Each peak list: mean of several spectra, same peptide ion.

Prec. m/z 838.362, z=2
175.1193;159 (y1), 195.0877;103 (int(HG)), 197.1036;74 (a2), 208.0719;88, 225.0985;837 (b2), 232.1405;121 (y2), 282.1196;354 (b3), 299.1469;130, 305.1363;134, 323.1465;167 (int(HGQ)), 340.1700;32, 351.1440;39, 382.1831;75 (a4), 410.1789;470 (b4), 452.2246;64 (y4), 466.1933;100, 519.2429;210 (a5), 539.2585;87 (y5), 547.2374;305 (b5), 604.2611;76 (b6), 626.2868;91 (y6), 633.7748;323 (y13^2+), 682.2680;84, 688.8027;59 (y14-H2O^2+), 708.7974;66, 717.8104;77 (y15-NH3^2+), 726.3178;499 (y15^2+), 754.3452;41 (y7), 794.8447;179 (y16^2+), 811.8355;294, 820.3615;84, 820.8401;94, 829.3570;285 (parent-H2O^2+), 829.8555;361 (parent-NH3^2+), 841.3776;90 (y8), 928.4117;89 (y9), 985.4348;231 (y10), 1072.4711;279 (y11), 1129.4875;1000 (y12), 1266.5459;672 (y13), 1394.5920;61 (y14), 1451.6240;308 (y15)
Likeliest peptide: SHGQHGSGSSQSSGYGR (confident, 99%)
Molecular formula: C65H98N26O27; Bond coverage: 15 of 16; Protein: Hornerin (HRNR, Q86YZ3)

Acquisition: Organism(s): Homo sapiens. The technique used to fragment the peptides was HCD.